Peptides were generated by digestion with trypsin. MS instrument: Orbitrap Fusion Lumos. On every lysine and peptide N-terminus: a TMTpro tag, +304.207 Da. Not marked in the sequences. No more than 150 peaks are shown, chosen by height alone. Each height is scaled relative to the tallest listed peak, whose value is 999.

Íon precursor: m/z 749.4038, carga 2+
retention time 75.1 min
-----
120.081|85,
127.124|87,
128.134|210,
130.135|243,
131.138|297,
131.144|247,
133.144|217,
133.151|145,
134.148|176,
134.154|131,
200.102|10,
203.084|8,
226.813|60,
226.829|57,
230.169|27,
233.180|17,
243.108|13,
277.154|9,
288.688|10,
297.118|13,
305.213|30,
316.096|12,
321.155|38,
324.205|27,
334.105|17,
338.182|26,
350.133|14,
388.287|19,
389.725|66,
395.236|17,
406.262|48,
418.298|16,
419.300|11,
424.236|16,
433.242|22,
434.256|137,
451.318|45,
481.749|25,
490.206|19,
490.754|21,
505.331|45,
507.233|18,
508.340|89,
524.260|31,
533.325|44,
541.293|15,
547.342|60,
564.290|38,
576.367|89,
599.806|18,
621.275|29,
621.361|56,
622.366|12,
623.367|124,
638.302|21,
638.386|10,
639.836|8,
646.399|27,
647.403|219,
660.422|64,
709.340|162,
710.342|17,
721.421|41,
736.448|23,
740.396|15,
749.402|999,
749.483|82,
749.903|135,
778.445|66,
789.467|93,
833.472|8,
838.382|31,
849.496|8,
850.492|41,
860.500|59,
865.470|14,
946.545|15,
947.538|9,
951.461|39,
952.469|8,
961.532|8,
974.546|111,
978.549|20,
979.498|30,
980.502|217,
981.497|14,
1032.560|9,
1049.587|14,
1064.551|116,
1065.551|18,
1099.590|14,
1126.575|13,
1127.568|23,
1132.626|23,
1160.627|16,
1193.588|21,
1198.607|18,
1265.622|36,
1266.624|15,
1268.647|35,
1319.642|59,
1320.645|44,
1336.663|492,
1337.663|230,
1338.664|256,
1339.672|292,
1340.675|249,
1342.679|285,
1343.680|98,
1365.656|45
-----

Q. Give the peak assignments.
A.
mz,ion
127.12,reporter ion
128.13,reporter ion
130.14,reporter ion
131.14,reporter ion
131.14,reporter ion
133.14,reporter ion
133.15,reporter ion
134.15,reporter ion
134.15,reporter ion
305.21,tag ion
321.16,y2-NH3
338.18,y2
406.26,a1
434.26,b1
507.23,y3-NH3
524.26,y3
547.34,b2
621.28,y4-NH3
638.30,y4
660.42,b3
709.34,y5
710.34,y5 isotope
740.40,parent-H2O 2+
749.40,parent 2+
749.90,parent 2+ isotope
789.47,b4
838.38,y6
860.50,b5
946.55,a6
951.46,y7
952.47,y7 isotope
974.55,b6
1064.55,y8
1065.55,y8 isotope
1132.63,a7
1160.63,b7

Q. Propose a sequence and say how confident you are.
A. ELLEANWYR, probability 99%
Another precursor seems to contribute: TVAAMSDFAAGANIDGK (3+), giving y1 451.32, b2 505.33, y2 508.34, b3 576.37, y3 623.37, b4 647.40, y4 736.45, b5 778.45, y5 850.49, b6 865.47, y7 978.55, b7 980.50, y8 1049.59, b8 1127.57, b9 1198.61